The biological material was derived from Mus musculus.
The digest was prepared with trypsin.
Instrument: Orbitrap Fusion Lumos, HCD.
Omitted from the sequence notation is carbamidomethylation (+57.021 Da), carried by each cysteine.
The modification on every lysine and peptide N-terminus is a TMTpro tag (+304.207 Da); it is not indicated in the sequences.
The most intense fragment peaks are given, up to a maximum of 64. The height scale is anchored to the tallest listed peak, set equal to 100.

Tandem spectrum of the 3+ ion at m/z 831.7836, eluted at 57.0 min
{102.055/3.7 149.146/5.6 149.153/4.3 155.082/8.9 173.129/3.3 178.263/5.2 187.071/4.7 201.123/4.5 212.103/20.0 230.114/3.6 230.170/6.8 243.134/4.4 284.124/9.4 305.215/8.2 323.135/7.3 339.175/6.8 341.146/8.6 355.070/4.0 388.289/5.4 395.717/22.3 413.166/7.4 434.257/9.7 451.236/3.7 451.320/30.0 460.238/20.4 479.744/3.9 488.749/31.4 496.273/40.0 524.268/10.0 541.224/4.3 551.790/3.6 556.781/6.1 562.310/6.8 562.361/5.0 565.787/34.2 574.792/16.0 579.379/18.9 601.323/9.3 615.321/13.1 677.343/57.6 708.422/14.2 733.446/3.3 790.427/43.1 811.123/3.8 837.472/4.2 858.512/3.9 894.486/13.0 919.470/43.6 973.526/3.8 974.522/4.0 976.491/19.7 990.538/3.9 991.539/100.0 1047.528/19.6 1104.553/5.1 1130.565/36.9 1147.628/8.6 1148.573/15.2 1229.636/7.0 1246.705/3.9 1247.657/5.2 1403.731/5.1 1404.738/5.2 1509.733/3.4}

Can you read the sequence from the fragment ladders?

Charge 3+ and m/z 831.7836 put the neutral mass of the precursor at 2492.329 Da.

Here is the y series, read from the C-terminus and starting from water plus a proton (19.018):
y1 451.320: +432.302 = K(+304.21)
y2 579.379: +128.059 = Q
y3 708.422: +129.043 = E
y4 837.472: +129.050 = E
y5 894.486: +57.014 = G
y6 991.539: +97.053 = P
y 1147.628: +156.089 = a mass that would fit R, or G + V
y 1246.705: +99.077 = V
The whole peptide (MH+) lies 1246.63 above the last y ion, matching a stretch that the mass alone does not identify

b ions: N-terminus first, starting mass one proton (1.007):
b1 434.257: +433.250 = E with the terminal +304.21
b2 562.310: +128.053 = Q
b3 677.343: +115.033 = D
b4 790.427: +113.084 = L/I
b5 919.470: +129.043 = E
b6 976.491: +57.021 = G
b7 1047.528: +71.037 = A
b8 1148.573: +101.045 = T
b 1403.731: +255.158 = a mass that would fit R + V

Joining the ladders at b 1148.573 and y 1246.705: 99.07 = V
Joining the ladders at b 1403.731 and y 1147.628: 57.02 = G
Joining the ladders at b 1403.731 and y 991.539: 99.07 = V

The match is the peptide EQDLEGATVVGVPGEEQK. Its calculated mass is 2492.326 Da. The ladders do not distinguish L from I.

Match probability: 0.99
What each peak is:
ion	m/z
Imm-E	102.055
int(PG)	155.082
int(TV-CO)	173.129
int(EG)	187.071
int(TV)	201.123
int(GAT-H2O)	212.103
int(GAT)	230.114
int(LE)	243.134
int(PGE)	284.124
cleaved tag	305.215
int(PGEE)	413.166
b1	434.257
y1	451.320
y6 2+	496.273
int(PGEEQ)	541.224
b2	562.310
y2	579.379
b3	677.343
y3	708.422
b4	790.427
y4	837.472
y5	894.486
b5	919.470
y6-H2O	973.526
y6-H2O isotope	974.522
b6	976.491
y6	991.539
b7	1047.528
b8-H2O	1130.565
y8	1147.628
b8	1148.573
b9-H2O	1229.636
y9	1246.705
b11	1403.731
b11 isotope	1404.738